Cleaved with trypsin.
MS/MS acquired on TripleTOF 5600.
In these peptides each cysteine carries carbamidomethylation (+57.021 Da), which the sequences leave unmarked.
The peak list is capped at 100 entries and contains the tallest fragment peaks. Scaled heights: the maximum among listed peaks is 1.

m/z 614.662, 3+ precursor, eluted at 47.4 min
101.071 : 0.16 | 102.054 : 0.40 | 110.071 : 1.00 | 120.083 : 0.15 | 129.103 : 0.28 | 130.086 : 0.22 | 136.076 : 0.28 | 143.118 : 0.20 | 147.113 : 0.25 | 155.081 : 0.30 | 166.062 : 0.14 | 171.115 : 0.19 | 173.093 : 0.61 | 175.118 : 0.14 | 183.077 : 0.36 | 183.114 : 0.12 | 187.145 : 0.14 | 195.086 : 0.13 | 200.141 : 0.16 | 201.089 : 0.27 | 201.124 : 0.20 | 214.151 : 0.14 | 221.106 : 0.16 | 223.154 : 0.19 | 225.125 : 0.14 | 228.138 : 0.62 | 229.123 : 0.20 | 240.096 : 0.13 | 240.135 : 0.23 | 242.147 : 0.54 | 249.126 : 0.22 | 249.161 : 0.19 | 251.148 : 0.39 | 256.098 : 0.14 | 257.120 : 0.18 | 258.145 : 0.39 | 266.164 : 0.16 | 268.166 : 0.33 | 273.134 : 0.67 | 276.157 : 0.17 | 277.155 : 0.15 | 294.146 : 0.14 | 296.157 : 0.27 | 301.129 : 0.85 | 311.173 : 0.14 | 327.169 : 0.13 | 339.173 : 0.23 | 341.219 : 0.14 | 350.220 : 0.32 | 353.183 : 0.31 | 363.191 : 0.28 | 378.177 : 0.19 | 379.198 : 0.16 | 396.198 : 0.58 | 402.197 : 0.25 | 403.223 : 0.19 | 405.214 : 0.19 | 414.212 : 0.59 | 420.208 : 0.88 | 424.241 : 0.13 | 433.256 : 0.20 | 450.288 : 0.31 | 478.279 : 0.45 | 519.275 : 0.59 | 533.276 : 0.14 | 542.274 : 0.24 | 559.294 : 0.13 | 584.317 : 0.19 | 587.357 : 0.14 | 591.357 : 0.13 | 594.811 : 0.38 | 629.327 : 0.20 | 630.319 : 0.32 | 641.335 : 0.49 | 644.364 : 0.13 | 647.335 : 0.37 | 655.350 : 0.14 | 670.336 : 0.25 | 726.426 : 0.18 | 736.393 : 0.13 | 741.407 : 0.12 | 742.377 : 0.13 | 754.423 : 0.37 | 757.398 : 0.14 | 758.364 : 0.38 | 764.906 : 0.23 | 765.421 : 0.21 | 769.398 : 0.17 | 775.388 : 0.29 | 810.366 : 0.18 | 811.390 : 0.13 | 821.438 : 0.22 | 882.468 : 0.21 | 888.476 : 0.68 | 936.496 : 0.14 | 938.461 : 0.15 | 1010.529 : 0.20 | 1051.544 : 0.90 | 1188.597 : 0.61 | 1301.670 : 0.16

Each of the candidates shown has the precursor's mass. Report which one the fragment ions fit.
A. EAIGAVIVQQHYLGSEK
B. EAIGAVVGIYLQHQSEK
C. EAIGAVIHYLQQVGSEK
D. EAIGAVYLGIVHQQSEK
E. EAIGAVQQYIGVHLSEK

C fits best.

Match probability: 0.99
Ions assigned: 101.071: imm. Q | 102.054: a(1) | 110.071: imm. H | 129.103: y(1)-H2O | 130.086: y(1)-NH3 | 136.076: imm. Y | 147.113: y(1) | 173.093: a(2) | 183.077: b(2)-H2O | 201.089: b(2) | 223.154: int IH-CO | 242.147: int LQ | 249.161: int YL-CO | 251.148: int IH | 258.145: y(2)-H2O | 273.134: int HY-CO | 276.157: y(2) | 277.155: int YL | 296.157: b(3)-H2O | 301.129: int HY | 341.219: int IGAV | 350.220: int VIH | 353.183: b(4)-H2O | 363.191: y(3) | 379.198: y(7)-H2O(2+) | 402.197: y(4)-H2O | 405.214: int YLQ | 414.212: int IHY | 420.208: y(4) | 519.275: y(5) | 542.274: int HYLQ | 594.811: y(10)(2+) | 629.327: y(6)-H2O | 630.319: y(6)-NH3 | 647.335: y(6) | 736.393: y(13)(2+) | 757.398: y(7)-H2O | 758.364: y(7)-NH3 | 764.906: y(14)(2+) | 775.388: y(7) | 821.438: y(15)(2+) | 888.476: y(8) | 936.496: b(9)-H2O | 1051.544: y(9) | 1188.597: y(10) | 1301.670: y(11)